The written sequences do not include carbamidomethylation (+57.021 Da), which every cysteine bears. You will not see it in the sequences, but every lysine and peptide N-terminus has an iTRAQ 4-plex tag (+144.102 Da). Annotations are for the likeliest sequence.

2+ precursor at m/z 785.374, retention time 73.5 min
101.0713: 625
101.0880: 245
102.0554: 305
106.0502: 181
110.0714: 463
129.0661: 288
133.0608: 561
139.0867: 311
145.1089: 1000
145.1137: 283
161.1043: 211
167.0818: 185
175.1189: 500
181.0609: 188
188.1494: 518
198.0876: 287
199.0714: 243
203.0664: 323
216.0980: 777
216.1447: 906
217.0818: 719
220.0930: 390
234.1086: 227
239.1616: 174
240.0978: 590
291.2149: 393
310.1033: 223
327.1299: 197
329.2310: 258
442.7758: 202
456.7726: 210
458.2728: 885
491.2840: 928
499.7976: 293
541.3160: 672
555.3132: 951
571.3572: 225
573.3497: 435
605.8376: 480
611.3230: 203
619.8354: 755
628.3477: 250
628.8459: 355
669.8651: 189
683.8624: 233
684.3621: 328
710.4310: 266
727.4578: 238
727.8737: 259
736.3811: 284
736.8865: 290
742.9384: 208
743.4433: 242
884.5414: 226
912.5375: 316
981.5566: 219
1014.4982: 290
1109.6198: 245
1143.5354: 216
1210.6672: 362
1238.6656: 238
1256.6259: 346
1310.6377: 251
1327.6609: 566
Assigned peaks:
- 145.1089: cleaved tag
- 555.3132: b9-H3PO4++
- 491.2840: b8-H3PO4++
- 216.1447: b1
- 458.2728: b3
- 216.0980: y2-H2O
- 619.8354: b10-H3PO4++
- 217.0818: y2-NH3
- 101.0713: imm Q
- 188.1494: a1
- 1256.6259: y11-H3PO4
- 684.3621: b11-H3PO4++ isotope
- 912.5375: b7
- 102.0554: imm E
- 736.8865: prec-H3PO4++ isotope
- 1014.4982: y9-H3PO4
- 736.3811: prec-H3PO4++
- 710.4310: b5-NH3
- 329.2310: b2
- 1109.6198: b9-H3PO4
- 727.4578: b5
- 1238.6656: b10-H3PO4
- 683.8624: b11-H3PO4++
- 234.1086: y2
- 884.5414: a7
- 571.3572: b4
- 981.5566: b8-H3PO4
- 1143.5354: y10-H3PO4
- 456.7726: b7++
- 106.0502: y1
Shortlist:
* ALELRGQS[Phospho]QEQS (0.99)
Chemical formula: C58[13C]3H105N19[15N]O26P | Monoisotopic mass: 1568.7318 Da | Share of listed intensity explained: 55% | Bonds covered: 8 of 11 | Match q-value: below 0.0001 | Taxon: Mus musculus

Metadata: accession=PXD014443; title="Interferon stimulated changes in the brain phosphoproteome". The sample was taken from Mus musculus. Sample details: material: primary astrocytes; extract: singly phosphorylated peptides; fraction: 2. Proteins were subjected to digestion with trypsin. Mass spectrometer used: Q Exactive.